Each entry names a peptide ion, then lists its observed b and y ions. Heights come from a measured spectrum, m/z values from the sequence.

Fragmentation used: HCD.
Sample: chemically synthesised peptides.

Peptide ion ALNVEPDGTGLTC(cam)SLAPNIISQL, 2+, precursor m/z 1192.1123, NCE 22
260.160 13 y2
299.171 13 b3
347.193 38 y3
398.240 12 b4
460.277 17 y4
527.282 44 b5
739.362 5 b7
784.456 100 y7
855.493 39 y8
897.431 10 b9
1055.609 5 y10
1067.537 13 b11
1168.584 10 b12
1215.640 5 y11
1316.688 9 y12
1328.615 5 b13
1415.647 6 b14
1486.793 5 y14
1528.731 25 b15
1599.768 69 b16
1923.948 8 b19

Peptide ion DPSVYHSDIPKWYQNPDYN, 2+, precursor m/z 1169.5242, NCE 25
213.087 4 b2
296.124 3 y2
300.119 4 b3
508.204 45 y4
562.251 7 b5
622.247 16 y5
699.310 9 b6
750.305 5 y6
786.342 9 b7
858.904 4 b14++
888.902 4 y14++
901.369 13 b8
913.369 4 y7
915.926 12 b15++
964.452 11 b16++
970.434 10 y15++
1014.453 45 b9
1021.966 25 b17++
1063.484 13 y17++
1099.448 5 y8
1103.497 42 b18++
1112.011 100 y18++
1324.596 31 y10
1437.680 6 y11
1588.743 4 b13
1639.739 5 y13
1716.802 4 b14

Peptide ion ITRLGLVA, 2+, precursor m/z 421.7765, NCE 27
189.123 12 y2
215.139 1 b2
242.666 1 b4++
271.176 1 b5++
302.207 1 y3
327.719 2 b6++
371.240 3 b3
377.253 1 b7++
484.324 1 b4
541.346 15 b5
628.414 5 y6
654.430 100 b6
729.462 11 y7
753.498 19 b7

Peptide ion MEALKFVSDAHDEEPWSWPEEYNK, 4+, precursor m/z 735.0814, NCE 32
147.113 5 y1
261.090 14 b2
261.156 10 y2
332.127 31 b3
390.182 56 y6++
424.219 12 y3
445.212 8 b4
483.222 3 y7++
511.255 1 b9++
534.908 1 b14+++
553.262 15 y4
573.307 3 b5
615.303 3 b11++
672.816 8 b12++
682.304 14 y5
720.375 8 b6
779.357 100 y6
801.859 31 b14++
819.443 6 b7
850.385 14 b15++
906.475 1 b8
943.425 4 b16++
965.436 10 y7
986.941 7 b17++
1021.502 3 b9
1052.468 8 y8
1092.539 2 b10
1229.598 2 b11
1344.625 2 b12
1473.668 2 b13
1602.710 7 b14

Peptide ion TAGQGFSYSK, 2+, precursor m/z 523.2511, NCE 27
147.113 13 y1
173.092 69 b2
230.114 8 b3
234.145 9 y2
358.172 7 b4
397.208 5 y3
408.698 3 y7++
437.209 6 y8++
472.727 7 y9++
484.240 10 y4
631.309 8 y5
688.330 53 y6
816.389 11 y7
873.410 100 y8
944.447 11 y9

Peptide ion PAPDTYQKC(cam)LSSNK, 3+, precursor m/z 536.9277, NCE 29
131.081 1 y2++
147.113 3 y1
169.097 26 b2
261.156 2 y2
348.188 2 y3
354.671 1 y6++
381.177 2 b4
418.718 1 y7++
435.220 4 y4
482.225 2 b5
482.748 1 y8++
548.304 3 y5
564.279 1 y9++
614.803 12 y10++
631.298 1 b11++
645.288 1 b6
672.317 6 y11++
708.334 7 y6
720.843 100 y12++
731.835 1 b13++
756.362 15 y13++
773.346 1 b7
836.429 3 y7
901.441 1 b8
964.488 2 y8
1127.551 1 y9
1228.599 1 y10